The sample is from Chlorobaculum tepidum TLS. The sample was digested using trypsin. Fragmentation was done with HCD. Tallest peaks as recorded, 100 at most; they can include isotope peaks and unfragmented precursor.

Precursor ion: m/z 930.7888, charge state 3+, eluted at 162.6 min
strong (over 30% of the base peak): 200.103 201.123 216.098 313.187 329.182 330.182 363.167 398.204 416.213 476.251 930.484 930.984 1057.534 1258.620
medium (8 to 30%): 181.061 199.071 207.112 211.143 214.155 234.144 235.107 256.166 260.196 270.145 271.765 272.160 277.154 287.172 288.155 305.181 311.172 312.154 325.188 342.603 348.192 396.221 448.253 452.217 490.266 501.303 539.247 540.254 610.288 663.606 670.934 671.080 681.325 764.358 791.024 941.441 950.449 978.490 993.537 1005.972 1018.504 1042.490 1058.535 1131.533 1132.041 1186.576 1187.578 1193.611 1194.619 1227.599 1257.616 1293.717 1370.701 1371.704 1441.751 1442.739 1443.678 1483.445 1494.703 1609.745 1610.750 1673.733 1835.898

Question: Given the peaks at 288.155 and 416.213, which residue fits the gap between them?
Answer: The observed gap, 128.058, agrees with the residue mass of glutamine (Q), 128.059.

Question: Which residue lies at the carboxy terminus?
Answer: K, lysine.

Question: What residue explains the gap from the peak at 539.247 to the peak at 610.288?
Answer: For a gap of 71.041, the match is alanine (A), with residue mass 71.037.

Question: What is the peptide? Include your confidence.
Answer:
  SLSQIYAQLIDDESGKTLM(+15.99)AASSMSK: confident

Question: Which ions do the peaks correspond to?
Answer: 201.12 b2, 363.17 internal YAQ, 329.18 internal LSQ, 398.20 b4-H2O, 416.21 b4, 476.25 internal QIYA, 313.19 internal AQL, 1042.49 y10, 234.14 y2, 1673.73 y16, 950.45 y18++, 1132.04 y21++ isotope, 1609.75 y16-CH4SO, 539.25 y5, 1131.53 y21++, 348.19 internal IYA, 490.27 internal KTLM(+15.99), 681.33 y7, 764.36 y8-CH4SO, 978.49 y10-CH4SO, 1610.75 y16-CH4SO isotope, 311.17 internal LSQ-H2O, 287.17 internal GKT, 1227.60 y12, 610.29 y6, 1494.70 y15-CH4SO, 1443.68 y14, 1835.90 y18-CH4SO, 288.16 b3, 1005.97 y19-NH3++, 540.25 y5 isotope, 270.15 b3-H2O, 941.44 y9, 452.22 y4

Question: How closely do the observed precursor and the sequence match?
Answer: The calculated m/z is 930.7894, so the error is -0.6 ppm.

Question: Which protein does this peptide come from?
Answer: Large ribosomal subunit protein uL18 (rplR, Q8KAI7), residues 35 to 60.

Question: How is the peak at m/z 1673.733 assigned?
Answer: m/z 1673.733 = y16; the last 16 residues (DDESGKTLMAASSMSK), charge 1+.

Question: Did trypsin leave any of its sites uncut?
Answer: 1 altogether: after K16.